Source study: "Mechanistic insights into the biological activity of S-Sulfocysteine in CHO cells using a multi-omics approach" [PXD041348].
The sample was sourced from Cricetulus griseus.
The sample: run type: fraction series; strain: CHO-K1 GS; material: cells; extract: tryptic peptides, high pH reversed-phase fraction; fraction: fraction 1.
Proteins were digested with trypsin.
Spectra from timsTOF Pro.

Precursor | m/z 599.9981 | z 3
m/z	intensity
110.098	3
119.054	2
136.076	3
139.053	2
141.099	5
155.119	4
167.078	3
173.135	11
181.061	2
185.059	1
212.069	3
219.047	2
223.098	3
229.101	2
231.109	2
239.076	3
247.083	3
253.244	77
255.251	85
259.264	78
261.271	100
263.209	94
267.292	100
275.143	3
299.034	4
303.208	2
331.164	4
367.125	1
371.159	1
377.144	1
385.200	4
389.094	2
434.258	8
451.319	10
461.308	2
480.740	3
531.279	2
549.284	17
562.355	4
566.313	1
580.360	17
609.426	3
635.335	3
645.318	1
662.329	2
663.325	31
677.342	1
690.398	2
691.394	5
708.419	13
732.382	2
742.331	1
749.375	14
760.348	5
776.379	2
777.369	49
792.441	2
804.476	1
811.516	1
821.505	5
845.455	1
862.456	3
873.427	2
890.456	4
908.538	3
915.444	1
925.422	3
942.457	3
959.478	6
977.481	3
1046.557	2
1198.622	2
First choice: [TMTpro]-EDNNLSLQEK[TMTpro]
How sure: secure
Calculated mass: 1796.9765 Da; Precursor mass error: -2.3 ppm; Share of listed intensity explained: 24%; Observed mass: 1796.972 Da; Residues the ladder does not order: none
Explained peaks: y1 +K[TMTpro] (451.319), y2 +E (580.360), y3 +Q (708.419), y4 +L (821.505), y5 +S (908.538), b1 +[TMTpro]-E (434.258), b2 +D (549.284), b3 +N (663.325), b4 +N (777.369), b5 +L (890.456), b6 +S (977.481), y2-H2O (562.355), y3-NH3 (691.394), y4-NH3 (804.476), b2-H2O (531.279), b3-H2O (645.318), b4-NH3 (760.348), b5-NH3 (873.427), b6-H2O (959.478), a3 (635.335), a4 (749.375), a5 (862.456)